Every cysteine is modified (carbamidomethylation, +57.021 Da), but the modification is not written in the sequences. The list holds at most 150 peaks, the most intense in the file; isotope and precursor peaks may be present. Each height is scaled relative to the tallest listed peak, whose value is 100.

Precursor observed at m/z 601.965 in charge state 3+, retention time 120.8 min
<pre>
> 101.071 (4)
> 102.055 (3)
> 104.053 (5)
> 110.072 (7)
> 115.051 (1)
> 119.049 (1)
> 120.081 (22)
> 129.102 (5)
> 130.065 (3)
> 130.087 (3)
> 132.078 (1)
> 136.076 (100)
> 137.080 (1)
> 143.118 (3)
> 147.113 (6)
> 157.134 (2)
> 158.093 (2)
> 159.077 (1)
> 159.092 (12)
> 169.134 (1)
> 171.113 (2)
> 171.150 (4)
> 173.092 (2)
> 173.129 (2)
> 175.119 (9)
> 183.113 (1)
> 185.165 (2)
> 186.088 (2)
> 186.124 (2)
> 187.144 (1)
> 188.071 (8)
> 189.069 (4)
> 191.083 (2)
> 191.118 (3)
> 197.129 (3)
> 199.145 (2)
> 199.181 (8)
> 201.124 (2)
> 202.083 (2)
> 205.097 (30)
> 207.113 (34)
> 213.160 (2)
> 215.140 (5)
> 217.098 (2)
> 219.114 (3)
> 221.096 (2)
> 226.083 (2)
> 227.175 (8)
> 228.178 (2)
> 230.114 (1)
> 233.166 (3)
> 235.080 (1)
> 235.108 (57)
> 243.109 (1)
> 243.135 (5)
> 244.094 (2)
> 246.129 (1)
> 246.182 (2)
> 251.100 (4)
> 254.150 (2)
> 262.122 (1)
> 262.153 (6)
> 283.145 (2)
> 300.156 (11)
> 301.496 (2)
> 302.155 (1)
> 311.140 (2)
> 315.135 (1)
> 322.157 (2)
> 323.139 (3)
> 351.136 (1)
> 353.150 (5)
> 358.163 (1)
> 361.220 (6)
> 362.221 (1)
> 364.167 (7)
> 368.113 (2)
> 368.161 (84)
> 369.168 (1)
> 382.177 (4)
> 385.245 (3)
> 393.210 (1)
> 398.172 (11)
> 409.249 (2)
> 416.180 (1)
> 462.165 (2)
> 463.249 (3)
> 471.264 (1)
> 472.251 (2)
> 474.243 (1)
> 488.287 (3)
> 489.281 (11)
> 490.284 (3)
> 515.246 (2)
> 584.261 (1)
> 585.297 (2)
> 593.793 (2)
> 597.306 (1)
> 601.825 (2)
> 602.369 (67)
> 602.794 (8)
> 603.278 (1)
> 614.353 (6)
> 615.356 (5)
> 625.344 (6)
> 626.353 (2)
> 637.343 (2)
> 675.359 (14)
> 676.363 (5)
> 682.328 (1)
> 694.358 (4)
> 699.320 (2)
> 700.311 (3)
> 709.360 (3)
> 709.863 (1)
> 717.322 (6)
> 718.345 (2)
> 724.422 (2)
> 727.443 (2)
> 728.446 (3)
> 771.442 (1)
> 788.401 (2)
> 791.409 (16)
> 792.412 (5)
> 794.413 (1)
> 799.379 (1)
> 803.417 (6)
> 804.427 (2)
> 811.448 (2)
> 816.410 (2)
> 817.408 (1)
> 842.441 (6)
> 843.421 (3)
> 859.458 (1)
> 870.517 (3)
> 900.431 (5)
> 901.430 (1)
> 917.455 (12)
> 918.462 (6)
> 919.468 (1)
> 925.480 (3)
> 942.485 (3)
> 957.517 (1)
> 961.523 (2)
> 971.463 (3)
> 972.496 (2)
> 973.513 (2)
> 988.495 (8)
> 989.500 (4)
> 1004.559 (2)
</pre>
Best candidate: MGITAENVANQWQVSR, probability 99%
Modified residues: none | Monoisotopic mass: 1802.8734 Da | Intensity explained: 18% | Bonds covered: 12 of 15 | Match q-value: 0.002 | Termini: one end was not made by the enzyme | Stretches of unproven order: M1-G2, T4-A5, E6-N7
Fragment annotation: 101.071 imm. Q, 102.055 imm. E, 104.053 imm. M, 158.093 y1-NH3, 159.092 imm. W, 175.119 y1, 189.069 b2, 262.153 y2, 302.155 b3, 361.220 y3, 362.221 y3 13C, 393.210 y6-H2O^2+, 471.264 y4-H2O, 472.251 y4-NH3, 474.243 b5, 489.281 y4, 490.284 y4 13C, 675.359 y5, 676.363 y5 13C, 699.320 b7-H2O, 700.311 b7-NH3, 717.322 b7, 799.379 b8-NH3, 803.417 y6, 804.427 y6 13C, 900.431 y7-NH3, 901.430 y7-NH3 13C, 917.455 y7, 918.462 y7 13C, 919.468 y7 13C2, 971.463 y8-NH3, 988.495 y8, 989.500 y8 13C

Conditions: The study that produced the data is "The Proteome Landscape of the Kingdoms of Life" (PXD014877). Sample conditions: organism: Gallus gallus; fraction: high-pH fraction 7. For digestion, trypsin was used. Peptides were fragmented with HCD and the spectra were recorded on Q Exactive.